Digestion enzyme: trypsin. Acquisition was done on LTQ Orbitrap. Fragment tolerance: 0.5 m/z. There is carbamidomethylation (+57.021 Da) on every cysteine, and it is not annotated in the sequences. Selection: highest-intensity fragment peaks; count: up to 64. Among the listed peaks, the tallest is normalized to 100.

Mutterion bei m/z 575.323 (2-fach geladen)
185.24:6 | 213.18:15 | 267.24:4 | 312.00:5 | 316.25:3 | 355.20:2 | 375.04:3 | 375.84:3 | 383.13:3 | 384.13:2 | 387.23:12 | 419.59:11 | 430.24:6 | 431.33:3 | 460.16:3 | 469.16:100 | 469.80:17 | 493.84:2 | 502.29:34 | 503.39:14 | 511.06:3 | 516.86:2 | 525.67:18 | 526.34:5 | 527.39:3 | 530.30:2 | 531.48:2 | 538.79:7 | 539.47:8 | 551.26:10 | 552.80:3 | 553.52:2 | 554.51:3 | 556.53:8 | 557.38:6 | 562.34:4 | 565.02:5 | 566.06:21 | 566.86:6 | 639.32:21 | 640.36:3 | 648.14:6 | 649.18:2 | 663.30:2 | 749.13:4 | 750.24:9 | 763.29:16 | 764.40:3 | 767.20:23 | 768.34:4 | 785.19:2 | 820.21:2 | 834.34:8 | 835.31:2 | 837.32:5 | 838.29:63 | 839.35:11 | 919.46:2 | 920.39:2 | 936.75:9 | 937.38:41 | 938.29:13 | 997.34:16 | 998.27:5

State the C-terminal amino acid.
Lysine, K.

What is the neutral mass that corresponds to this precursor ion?
With 1.00728 as the proton mass, (m/z − 1.00728) × 2 = 1148.631 Da.

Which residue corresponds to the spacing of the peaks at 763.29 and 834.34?
The gap comes to 71.05. The residue that fits is alanine (A), residue mass 71.04.

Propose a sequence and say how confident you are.
VLVAQHDAYK(+6.02) [99%]

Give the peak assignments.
{"213.18": "b2", "312.00": "b3", "355.20": "a4", "383.13": "b4", "387.23": "y3", "419.59": "y7++", "469.16": "y8++", "502.29": "y4", "503.39": "y4 iso1", "525.67": "y9++", "566.06": "precursor-H2O++", "639.32": "y5", "640.36": "y5 iso1", "648.14": "b6", "649.18": "b6 iso1", "750.24": "y6-NH3", "763.29": "b7", "764.40": "b7 iso1", "767.20": "y6", "768.34": "y6 iso1", "834.34": "b8", "835.31": "b8 iso1", "838.29": "y7", "839.35": "y7 iso1", "919.46": "y8-H2O", "937.38": "y8", "938.29": "y8 iso1", "997.34": "b9", "998.27": "b9 iso1"}

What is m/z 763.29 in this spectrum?
The signal at m/z 763.29 corresponds to b7, namely the first 7 residues (VLVAQHD), charge 1+.